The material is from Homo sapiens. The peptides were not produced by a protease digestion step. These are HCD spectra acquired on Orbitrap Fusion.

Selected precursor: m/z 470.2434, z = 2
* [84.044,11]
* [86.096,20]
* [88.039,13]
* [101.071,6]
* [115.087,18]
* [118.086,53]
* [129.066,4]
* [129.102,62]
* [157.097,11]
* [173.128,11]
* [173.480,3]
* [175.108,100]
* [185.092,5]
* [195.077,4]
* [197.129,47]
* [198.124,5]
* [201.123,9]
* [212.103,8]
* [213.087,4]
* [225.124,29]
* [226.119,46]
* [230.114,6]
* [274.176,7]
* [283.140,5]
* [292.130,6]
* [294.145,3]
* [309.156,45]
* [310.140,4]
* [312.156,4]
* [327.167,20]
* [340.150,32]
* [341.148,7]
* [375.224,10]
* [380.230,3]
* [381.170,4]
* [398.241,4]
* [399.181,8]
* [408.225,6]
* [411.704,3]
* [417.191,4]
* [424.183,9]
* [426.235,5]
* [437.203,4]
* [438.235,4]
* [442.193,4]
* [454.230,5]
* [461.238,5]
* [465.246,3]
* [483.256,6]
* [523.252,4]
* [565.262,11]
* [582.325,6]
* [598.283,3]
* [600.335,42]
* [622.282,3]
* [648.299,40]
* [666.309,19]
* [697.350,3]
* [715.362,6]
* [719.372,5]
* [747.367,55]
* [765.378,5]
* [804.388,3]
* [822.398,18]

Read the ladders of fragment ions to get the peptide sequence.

The precursor's neutral mass is 938.472 Da, given m/z 470.2434 and charge 2+.

y-ion series, C-terminus onward, starting at 19.018 (water plus a proton):
y1 118.086: +99.068 = V
y2 175.108: +57.022 = G
y3 274.176: +99.068 = V
y4 375.224: +101.048 = T
y6 600.335: +225.111 = a mass that would fit P + Q
y7 715.362: +115.027 = D
Interval from the last y ion to the full peptide (MH+): 224.12 = a gap, not read here

Series: b; read from: N-terminus; start: a proton (1.007):
b 225.124: +224.117 = a gap, not read here
b 340.150: +115.026 = D
b 437.203: +97.053 = P
b 565.262: +128.059 = Q
b 666.309: +101.047 = T
b 765.378: +99.069 = V
b 822.398: +57.020 = G
Taking water and the last b ion from MH+ leaves 99.07 = V

That gives {224.117}DPQTVGV; these steps do not settle the rest.

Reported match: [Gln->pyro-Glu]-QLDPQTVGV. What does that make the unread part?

224.117 = [Gln->pyro-Glu]-QL (calculated 224.116)
The peptide's calculated mass is 938.471 Da.

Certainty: 0.99
Identified fragments: 84.04 (a1), 86.10 (imm L/I), 88.04 (imm D), 101.07 (imm Q), 118.09 (y1), 157.10 (y2-H2O), 173.13 (int. TV-CO), 175.11 (y2), 185.09 (int. DP-CO), 197.13 (a2), 198.12 (int. PQ-CO), 201.12 (int. TV), 212.10 (int. QT-H2O), 213.09 (int. DP), 225.12 (b2), 226.12 (int. PQ), 230.11 (int. QT), 274.18 (y3), 309.16 (int. PQT-H2O), 312.16 (a3), 327.17 (int. PQT), 340.15 (b3), 341.15 (int. DPQ), 375.22 (y4), 426.24 (int. PQTV), 437.20 (b4), 442.19 (int. DPQT), 454.23 (int. LDPQ), 461.24 (precursor-H2O^2+), 483.26 (int. PQTVG), 565.26 (b5), 582.33 (y6-H2O), 600.34 (y6), 648.30 (b6-H2O), 666.31 (b6), 697.35 (y7-H2O), 715.36 (y7), 747.37 (b7-H2O), 765.38 (b7), 804.39 (b8-H2O), 822.40 (b8)